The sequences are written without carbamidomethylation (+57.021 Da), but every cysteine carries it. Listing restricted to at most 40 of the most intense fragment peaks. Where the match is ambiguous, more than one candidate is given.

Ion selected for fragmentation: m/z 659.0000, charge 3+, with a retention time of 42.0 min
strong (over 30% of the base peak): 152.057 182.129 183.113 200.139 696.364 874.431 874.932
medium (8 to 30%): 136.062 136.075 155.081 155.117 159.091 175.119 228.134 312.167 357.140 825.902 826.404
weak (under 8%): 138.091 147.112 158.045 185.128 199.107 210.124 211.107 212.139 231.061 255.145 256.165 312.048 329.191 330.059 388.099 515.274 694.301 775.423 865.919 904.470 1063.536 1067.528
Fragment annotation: Imm-Y (136.075) | internal PG (155.081) | Imm-W (159.091) | y1 (175.119) | a2 (200.139) | b2-H2O (210.124) | b2-NH3 (211.107) | b2 (228.134) | y2-NH3 (255.145) | y3-NH3 (312.167) | y3 (329.191) | internal PGSN(deam) (357.140) | y4 (515.274) | y11 2+ (696.364) | y6 (775.423) | y14 2+ (825.902) | y14 2+ iso1 (826.404) | y15-NH3 2+ (865.919) | y15 2+ (874.431) | y15 2+ iso1 (874.932) | y7 (904.470) | y8 (1067.528)
Top hit: QVPGSN(deam)PARYEFLWGPR
Confidence: 0.55
Alternative assignments: QVPGSDPARYEFLWGPR (0.45)
Observed mass: 1973.978 Da

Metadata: Source organism: Homo sapiens. Recorded for this sample: material: lung tissue; clinical group: lung squamous cell carcinoma tumor; method: label-free LC-MS/MS, Q Exactive, basic reversed-phase fractionation; fraction: bRPLC fraction 05. Digested with trypsin. The peptide ions were fragmented by HCD.